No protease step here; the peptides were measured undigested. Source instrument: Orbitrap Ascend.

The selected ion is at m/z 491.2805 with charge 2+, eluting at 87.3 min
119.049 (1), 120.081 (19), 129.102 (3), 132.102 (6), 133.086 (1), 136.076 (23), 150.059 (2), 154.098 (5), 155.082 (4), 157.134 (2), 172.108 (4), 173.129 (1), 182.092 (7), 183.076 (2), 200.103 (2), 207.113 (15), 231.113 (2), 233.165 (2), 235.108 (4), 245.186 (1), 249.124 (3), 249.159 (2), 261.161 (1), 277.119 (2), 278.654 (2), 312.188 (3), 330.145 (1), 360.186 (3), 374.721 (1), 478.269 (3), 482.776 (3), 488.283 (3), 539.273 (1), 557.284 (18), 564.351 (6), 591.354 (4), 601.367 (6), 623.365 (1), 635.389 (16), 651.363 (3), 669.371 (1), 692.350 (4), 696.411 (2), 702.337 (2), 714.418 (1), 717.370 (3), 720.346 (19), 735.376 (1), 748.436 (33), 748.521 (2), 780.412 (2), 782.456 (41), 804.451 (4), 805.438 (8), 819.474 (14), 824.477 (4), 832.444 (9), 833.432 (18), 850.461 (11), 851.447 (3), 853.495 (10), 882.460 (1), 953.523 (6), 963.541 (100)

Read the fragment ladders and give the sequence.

Precursor m/z 491.2805, charge 2+, neutral mass 980.546 Da.

From a start of water plus a proton (19.018), the y ions read from the C-terminal end:
y1 132.102: +113.084 = L/I
y2 245.186: +113.084 = L/I
y4 564.351: +319.165 = tentatively R + Y, order unknown
y5 635.389: +71.038 = A
y6 782.456: +147.067 = F
y7 853.495: +71.039 = A
Delta (MH+ - last y): 128.06 = Q

b series, reading in from the N-terminus, initial value a proton (1.007):
b2 200.103: +199.096 = tentatively A + Q, order unknown
b? 850.461: +650.358 = a stretch that the mass alone does not identify
Between the last b ion and the whole peptide (MH+ - H2O): 113.08 = L/I

The steps fix QAFA<319.165>LL, where a mass stands for residues that they leave open. Any L could be I.

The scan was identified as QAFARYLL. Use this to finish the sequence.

The gap of 319.165 is RY, calculated 319.164.
Total: 980.544 Da calculated, 980.546 Da from the precursor.

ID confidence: secure, 99%
Explained peaks: 120.08 (imm. F) | 132.10 (y1) | 136.08 (imm. Y) | 172.11 (a2) | 182.09 (b2-H2O) | 183.08 (b2-NH3) | 200.10 (b2) | 245.19 (y2) | 278.65 (b5-H2O 2+) | 330.15 (b3-NH3) | 360.19 (b6-H2O 2+) | 557.28 (b5-NH3) | 564.35 (y4) | 635.39 (y5) | 720.35 (b6-NH3) | 782.46 (y6) | 832.44 (b7-H2O) | 833.43 (b7-NH3) | 850.46 (b7) | 853.50 (y7)
Probable second peptide in the scan: YAFLREAL/2 at m/z 491.77, with 235.11 (b2) | 488.28 (y4) | 601.37 (y5) | 651.36 (b5) | 748.44 (y6) | 819.47 (y7) | 851.45 (b7)